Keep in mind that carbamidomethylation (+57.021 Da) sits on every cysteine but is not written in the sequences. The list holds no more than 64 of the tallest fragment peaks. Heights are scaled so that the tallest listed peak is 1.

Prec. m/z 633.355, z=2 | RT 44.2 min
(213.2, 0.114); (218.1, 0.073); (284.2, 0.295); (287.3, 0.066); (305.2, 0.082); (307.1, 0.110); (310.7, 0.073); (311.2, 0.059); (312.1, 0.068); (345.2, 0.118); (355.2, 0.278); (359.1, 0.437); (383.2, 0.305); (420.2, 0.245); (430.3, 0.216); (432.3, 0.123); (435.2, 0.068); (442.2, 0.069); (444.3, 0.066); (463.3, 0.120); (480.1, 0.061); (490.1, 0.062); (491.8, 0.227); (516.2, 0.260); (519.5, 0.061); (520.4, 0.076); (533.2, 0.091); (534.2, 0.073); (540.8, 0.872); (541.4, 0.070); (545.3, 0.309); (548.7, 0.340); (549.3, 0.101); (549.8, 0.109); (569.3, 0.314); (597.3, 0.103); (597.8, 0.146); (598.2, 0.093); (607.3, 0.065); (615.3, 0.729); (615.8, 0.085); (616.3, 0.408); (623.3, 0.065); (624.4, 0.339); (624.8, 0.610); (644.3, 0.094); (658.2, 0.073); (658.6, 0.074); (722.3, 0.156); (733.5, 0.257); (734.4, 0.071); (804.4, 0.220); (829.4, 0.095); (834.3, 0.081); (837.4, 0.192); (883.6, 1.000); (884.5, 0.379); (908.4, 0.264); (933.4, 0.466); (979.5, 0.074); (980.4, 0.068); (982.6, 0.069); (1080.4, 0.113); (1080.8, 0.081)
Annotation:
mz,ion
218.1,y2 +AK
432.3,y4 +LT
658.6,y6 +PE
883.6,y8 +PK
442.2,y8^2
982.6,y9 +V
491.8,y9^2
549.3,y10^2 +D
597.8,y11^2 +P
284.2,b3 +APD
383.2,b4 +V
480.1,b5 +P
834.3,b8 +KPE
355.2,a4
624.8,precursor-H2O^2
884.5,y8 isotope
Best hit: APDVPKPELTAK - very high, 99%
Modified residues: none | Monoisotopic mass: 1264.7027 Da | Bond coverage: 8 of 11 | Protein's organism: Prymnesium parvum | Neutral mass: 1264.695 Da | Stretches of unproven order: P7-E8, L9-T10, A11-K12

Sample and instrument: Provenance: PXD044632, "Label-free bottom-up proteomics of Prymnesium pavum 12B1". The sample was sourced from Prymnesium parvum. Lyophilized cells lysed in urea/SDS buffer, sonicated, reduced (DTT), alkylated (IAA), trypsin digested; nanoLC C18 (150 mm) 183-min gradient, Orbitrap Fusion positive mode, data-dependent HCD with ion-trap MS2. Experimental condition: strain: 12B1; material: lyophilized cell pellet; extract: tryptic peptides (urea/SDS lysate). Proteins were cut into peptides with trypsin. Acquired on Orbitrap Fusion with CID. Low-resolution MS/MS; allow 0.5 m/z on fragment masses.